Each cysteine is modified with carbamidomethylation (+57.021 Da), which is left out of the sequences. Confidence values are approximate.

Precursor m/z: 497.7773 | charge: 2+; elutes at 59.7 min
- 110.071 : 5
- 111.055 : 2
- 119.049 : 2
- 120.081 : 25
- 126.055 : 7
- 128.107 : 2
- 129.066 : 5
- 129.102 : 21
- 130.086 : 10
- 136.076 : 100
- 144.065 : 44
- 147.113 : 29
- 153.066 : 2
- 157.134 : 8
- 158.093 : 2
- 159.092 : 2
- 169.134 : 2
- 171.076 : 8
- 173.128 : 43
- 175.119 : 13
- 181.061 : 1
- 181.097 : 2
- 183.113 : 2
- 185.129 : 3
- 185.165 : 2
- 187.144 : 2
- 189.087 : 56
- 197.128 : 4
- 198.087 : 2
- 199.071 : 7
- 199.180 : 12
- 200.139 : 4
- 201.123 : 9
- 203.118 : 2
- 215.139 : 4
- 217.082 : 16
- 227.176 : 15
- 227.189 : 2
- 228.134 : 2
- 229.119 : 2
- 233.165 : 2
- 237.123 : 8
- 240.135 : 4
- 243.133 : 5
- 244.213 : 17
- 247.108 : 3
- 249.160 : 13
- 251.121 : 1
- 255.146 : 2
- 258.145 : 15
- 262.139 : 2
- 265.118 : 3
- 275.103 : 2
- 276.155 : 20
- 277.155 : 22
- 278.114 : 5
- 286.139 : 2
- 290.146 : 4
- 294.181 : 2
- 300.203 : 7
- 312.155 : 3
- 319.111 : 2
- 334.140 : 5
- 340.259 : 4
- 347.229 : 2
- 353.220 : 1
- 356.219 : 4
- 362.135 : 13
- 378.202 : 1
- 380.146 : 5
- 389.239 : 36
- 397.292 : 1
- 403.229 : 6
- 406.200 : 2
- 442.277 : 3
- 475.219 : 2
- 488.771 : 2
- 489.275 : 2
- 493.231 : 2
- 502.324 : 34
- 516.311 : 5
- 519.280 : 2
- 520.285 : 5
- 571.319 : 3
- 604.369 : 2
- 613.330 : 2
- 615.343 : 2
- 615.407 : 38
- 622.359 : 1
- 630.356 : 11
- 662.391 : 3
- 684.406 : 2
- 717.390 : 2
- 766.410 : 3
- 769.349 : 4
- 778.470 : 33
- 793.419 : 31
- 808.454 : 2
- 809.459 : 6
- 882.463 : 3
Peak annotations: 147.11 (y(1)); 276.16 (y(2)); 389.24 (y(3)); 502.32 (y(4)); 615.41 (y(5)); 778.47 (y(6)); 217.08 (b(2)); 380.15 (b(3)); 493.23 (b(4)); 129.10 (y(1)-H2O); 130.09 (y(1)-NH3); 258.15 (y(2)-H2O); 199.07 (b(2)-H2O); 362.14 (b(3)-H2O); 475.22 (b(4)-H2O); 189.09 (a(2)); 488.77 (parent-H2O++); 199.18 (int(LI-CO)); 215.14 (int(LE-CO)); 227.18 (int(LI)); 237.12 (int(TY-CO)); 243.13 (int(LE)); 247.11 (int(TY-H2O)); 249.16 (int(YL-CO)); 265.12 (int(TY)); 277.16 (int(YL)); 340.26 (int(LIL)); 356.22 (int(ILE)); 378.20 (int(TYL)); 136.08 (imm Y)
First choice: DTYLILEK
Assignment confidence: 0.99
Elemental formula: C46H75N9O15; Monoisotopic mass: 993.5383 Da; Error: +1.8 ppm; Matched intensity: 59%; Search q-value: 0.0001; Species: Entamoeba histolytica; Observed mass: 993.540 Da; Residues whose order the peaks leave open: D1-T2

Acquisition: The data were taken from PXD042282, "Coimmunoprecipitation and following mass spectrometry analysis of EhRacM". Source organism: Entamoeba histolytica HM-1:IMSS. Conditions of this sample: strain: HM-1:IMSS; material: trophozoites; genotype: empty vector (pEhEx-HA mock); treatment: DSP crosslinking; medium: BIS medium; extract: anti-HA co-immunoprecipitation eluate. Protease for the digest: trypsin. The peptides were measured on Orbitrap Fusion Lumos.